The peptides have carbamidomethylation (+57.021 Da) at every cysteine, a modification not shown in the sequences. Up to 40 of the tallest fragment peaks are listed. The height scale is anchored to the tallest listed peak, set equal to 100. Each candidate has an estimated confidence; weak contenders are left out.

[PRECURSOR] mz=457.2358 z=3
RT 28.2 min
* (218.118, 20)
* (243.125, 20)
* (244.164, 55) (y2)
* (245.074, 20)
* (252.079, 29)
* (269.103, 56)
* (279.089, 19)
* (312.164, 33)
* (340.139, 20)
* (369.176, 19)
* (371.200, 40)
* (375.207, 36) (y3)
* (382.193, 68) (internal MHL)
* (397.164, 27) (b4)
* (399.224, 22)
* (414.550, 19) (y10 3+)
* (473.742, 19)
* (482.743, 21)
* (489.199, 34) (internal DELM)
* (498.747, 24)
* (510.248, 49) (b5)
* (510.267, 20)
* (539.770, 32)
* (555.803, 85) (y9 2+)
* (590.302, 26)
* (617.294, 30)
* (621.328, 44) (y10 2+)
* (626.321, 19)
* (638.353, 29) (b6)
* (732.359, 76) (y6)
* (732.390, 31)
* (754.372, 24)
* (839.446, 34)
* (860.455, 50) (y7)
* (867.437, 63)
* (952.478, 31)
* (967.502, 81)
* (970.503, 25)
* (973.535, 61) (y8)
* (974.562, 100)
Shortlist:
#1 GAMHLKDELMPK [secure, 99%]
Modifications: none | Theoretical neutral mass: 1368.6894 Da | Precursor mass error: -2.8 ppm | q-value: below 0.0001 | Species: Caulobacter vibrioides | Order not shown by the fragments: G1-A2, D7-L9, P11-K12

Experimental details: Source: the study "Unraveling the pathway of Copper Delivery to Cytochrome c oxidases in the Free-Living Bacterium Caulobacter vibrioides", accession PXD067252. Species: Caulobacter vibrioides NA1000. Recorded for this sample: strain: NA1000; material: whole cells. The protein sample was treated with trypsin for digestion. Data acquired on timsTOF Pro.